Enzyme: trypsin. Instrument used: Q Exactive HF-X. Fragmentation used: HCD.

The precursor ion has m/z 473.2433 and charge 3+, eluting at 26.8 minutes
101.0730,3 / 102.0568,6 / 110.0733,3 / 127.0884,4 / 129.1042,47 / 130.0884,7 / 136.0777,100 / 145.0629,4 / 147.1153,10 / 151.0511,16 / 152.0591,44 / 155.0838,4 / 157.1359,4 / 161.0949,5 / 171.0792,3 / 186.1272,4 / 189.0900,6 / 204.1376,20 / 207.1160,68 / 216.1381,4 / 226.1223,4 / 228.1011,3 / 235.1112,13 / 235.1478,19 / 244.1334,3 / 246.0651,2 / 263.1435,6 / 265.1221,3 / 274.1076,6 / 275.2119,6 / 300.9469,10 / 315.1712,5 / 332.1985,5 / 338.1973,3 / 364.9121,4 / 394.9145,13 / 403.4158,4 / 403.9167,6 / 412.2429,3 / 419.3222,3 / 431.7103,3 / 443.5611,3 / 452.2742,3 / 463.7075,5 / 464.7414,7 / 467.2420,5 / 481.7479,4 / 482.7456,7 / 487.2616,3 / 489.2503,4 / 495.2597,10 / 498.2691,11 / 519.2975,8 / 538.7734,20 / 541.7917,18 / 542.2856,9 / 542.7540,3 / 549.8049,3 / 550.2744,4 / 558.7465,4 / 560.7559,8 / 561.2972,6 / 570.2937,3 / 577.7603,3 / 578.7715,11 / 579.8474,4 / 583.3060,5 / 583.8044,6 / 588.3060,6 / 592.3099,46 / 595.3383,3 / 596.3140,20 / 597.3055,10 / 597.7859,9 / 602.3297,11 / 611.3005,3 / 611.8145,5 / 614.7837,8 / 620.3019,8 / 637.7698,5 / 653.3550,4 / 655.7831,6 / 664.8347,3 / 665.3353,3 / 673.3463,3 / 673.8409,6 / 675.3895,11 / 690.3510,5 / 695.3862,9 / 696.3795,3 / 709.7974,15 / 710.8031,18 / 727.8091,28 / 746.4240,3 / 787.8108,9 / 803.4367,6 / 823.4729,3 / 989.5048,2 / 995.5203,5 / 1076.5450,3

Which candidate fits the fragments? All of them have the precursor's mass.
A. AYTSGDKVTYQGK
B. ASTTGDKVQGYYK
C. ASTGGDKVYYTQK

Answer: A (AYTSGDKVTYQGK).

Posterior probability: 99%
Explained peaks: 101.0730 is Q immonium, 129.1042 is y1-H2O, 130.0884 is y1-NH3, 136.0777 is Y immonium, 147.1153 is y1, 186.1272 is y2-H2O, 204.1376 is y2, 207.1160 is a2, 235.1112 is b2, 315.1712 is y3-NH3, 332.1985 is y3, 412.2429 is y7++, 467.2420 is precursor-H2O+++, 495.2597 is y4, 498.2691 is y9++, 541.7917 is y10++, 583.3060 is y11-H2O++, 583.8044 is y11-NH3++, 592.3099 is y11++, 596.3140 is y5, 664.8347 is y12-H2O++, 665.3353 is y12-NH3++, 673.8409 is y12++, 695.3862 is y6, 823.4729 is y7, 995.5203 is y9